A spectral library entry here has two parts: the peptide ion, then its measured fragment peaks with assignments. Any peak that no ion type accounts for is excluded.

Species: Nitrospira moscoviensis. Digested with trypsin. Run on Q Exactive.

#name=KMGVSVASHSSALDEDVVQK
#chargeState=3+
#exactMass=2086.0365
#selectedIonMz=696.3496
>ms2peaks
147.112 / 44 "y1"
189.068 / 10 "internal MG"
197.102 / 9 "internal SH-28"
225.098 / 16 "internal SH"
226.118 / 8 "internal GVS-18"
228.133 / 17 "internal VQ"
244.127 / 10 "internal GVS"
257.159 / 50 "y2-18"
258.143 / 100 "y2-17"
260.142 / 10 "b2"
275.168 / 44 "y2"
360.104 / 21 "internal DED"
374.238 / 30 "y3"
449.232 / 10 "b9^2+"
459.173 / 11 "internal DEDV"
473.307 / 26 "y4"
492.747 / 16 "b10^2+"
527.259 / 25 "b11-18^2+"
571.782 / 20 "b12^2+"
664.325 / 19 "y12^2+"
685.838 / 23 "b14^2+"
717.370 / 17 "y6"
742.386 / 12 "b8-18"
760.399 / 22 "b8"
807.870 / 55 "b16^2+"
808.375 / 77 "b16^2+ isotope"
832.399 / 19 "y7"
848.404 / 10 "b17-18^2+"
857.407 / 15 "b17^2+"
914.456 / 22 "y18^2+"
945.479 / 20 "y8"
1103.554 / 22 "y10"
1190.584 / 30 "y11"
1327.643 / 16 "y12"
$$$$
Chance of being right: 0.99